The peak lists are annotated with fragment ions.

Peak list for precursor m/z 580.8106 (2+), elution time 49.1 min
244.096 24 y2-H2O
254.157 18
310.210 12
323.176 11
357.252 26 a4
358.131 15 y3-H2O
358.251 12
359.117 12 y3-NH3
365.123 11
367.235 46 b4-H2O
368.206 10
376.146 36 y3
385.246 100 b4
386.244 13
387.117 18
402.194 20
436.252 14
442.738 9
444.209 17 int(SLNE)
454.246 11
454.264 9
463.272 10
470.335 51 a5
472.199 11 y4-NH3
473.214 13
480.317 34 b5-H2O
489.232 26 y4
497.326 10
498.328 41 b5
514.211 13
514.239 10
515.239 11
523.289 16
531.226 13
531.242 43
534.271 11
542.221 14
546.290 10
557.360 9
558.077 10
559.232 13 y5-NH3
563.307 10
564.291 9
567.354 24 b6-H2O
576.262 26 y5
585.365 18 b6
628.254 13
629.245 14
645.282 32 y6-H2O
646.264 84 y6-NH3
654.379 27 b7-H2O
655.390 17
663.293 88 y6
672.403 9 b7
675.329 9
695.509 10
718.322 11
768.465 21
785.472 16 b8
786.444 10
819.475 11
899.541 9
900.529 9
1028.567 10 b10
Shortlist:
  IGTIISSLNEN: 99%
Mods: none | Share of listed intensity explained: 61% | Species: Bos taurus | Observed mass: 1159.607 Da | Specificity: one end was not made by the enzyme | Residues the ladder does not order: I1-I4, N9-E10

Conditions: Derived from Bos taurus. The study examines the gut microbiome of a herd of rewilded cattle foraging on forest plants, grasses and seaweeds, using metagenomics, metaproteomics and plant DNA sequencing. Faecal samples from one collection period were analysed by metaproteomics to see which forages are digested and how microbial functions look. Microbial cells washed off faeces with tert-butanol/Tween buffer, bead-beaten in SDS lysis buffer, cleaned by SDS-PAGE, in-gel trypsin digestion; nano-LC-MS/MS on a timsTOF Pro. Experimental condition: material: feces; setting: rewilded free-ranging herd, forest and coastal foraging; extract: microbial cell protein, in-gel tryptic digest. Peptides were generated by digestion with trypsin. These spectra were measured on timsTOF Pro.